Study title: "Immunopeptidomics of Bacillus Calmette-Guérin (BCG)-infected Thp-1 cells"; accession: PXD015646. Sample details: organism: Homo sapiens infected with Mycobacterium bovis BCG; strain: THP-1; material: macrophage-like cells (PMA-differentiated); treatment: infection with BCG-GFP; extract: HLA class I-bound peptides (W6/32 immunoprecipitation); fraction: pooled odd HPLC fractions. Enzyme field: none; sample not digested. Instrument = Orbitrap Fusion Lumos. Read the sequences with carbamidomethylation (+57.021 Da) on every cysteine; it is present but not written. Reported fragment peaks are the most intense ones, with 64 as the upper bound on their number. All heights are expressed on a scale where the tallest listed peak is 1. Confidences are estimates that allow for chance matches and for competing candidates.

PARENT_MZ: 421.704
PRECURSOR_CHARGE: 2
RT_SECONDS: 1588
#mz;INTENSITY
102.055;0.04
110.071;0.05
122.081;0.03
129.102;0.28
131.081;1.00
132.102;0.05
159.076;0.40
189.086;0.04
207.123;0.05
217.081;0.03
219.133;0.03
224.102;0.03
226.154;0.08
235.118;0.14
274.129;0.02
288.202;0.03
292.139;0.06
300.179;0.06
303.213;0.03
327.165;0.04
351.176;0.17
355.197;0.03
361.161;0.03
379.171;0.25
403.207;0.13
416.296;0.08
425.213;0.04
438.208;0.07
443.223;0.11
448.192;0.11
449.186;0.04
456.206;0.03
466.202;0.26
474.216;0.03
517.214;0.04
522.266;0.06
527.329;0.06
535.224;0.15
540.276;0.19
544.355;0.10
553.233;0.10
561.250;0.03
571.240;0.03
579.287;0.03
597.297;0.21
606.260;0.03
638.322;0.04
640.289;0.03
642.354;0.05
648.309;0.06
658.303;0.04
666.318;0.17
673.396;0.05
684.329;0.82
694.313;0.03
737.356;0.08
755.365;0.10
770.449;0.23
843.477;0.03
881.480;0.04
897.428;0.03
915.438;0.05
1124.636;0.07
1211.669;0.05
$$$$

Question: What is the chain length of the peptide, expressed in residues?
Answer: The peptide is 9 residues long.

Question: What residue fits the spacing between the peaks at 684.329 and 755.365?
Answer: The spacing of 71.036 matches alanine (A), whose residue mass is 71.037.

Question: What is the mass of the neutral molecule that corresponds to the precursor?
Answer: 841.393 Da; that is (m/z − 1.00728) times 2.

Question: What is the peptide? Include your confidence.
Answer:
1) SASGPHSSL	0.99

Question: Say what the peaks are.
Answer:
* 110.071 = immonium H
* 131.081 = a2
* 132.102 = y1
* 159.076 = b2
* 207.123 = int(PH-CO)
* 219.133 = y2
* 235.118 = int(PH)
* 292.139 = int(GPH)
* 379.171 = int(SGPH)
* 425.213 = y4-H2O
* 443.223 = y4
* 522.266 = y5-H2O
* 540.276 = y5
* 579.287 = y6-H2O
* 597.297 = y6
* 606.260 = b7-H2O
* 666.318 = y7-H2O
* 684.329 = y7
* 737.356 = y8-H2O
* 755.365 = y8

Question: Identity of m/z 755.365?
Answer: m/z 755.365 is due to y8, that is, the last 8 residues (ASGPHSSL), charge 1+.

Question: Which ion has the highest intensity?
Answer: The signal at m/z 131.081 is annotated a2: the first 2 residues (SA), charge 1+, minus CO.